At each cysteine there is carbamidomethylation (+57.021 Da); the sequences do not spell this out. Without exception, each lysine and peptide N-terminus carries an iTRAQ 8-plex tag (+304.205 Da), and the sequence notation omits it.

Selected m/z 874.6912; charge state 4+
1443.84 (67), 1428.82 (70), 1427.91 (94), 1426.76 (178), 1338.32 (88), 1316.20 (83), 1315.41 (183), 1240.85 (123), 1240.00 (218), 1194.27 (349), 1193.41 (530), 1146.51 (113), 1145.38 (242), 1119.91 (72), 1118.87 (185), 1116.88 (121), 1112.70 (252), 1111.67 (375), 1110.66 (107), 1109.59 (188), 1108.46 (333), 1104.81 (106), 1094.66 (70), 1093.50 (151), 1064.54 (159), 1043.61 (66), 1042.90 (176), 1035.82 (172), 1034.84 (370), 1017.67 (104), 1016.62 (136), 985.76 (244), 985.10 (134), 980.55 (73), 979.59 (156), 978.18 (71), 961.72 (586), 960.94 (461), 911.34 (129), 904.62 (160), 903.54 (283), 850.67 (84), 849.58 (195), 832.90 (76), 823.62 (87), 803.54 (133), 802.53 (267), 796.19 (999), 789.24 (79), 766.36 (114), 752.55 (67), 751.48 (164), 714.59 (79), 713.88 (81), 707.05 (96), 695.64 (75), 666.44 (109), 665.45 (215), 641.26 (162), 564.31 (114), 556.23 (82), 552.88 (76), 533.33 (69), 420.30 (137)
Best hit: INSFTPFPGFYPCSEVEDPVEKGDR, 90%
Elemental formula: C144[13C]14H235N37[15N]2O48S; Calculated monoisotopic mass: 3494.7278 Da; Precursor error: +2.3 ppm; Explained intensity: 37%; Observed mass: 3494.736 Da; Stretches of unproven order: I1-F4, P6-F7, P8-F10, P12-C13, E15-D18, P19-R25
Fragment matches:
552.88	y7^2
641.26	y14^3
695.64	y15^3
766.36	b4
789.24	y11^2
796.19	y18^3
823.62	y12-H2O^2
832.90	y12^2
903.54	y13-H2O^2
960.94	y14^2 or b14^2
1042.90	y15^2
1093.50	b7-H2O
1104.81	y7
1111.67	b7
1112.70	b7 13C
1193.41	y18^2
1315.41	y20^2

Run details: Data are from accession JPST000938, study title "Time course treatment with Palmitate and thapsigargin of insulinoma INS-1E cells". Material from Rattus rattus was analysed. Conditions of this sample: material: INS-1E insulinoma cells; strain: INS-1E. The enzyme used for digestion was trypsin. Fragmentation: CID; instrument: LTQ Orbitrap Velos. Fragment masses are of low resolution, good to about 0.5 m/z.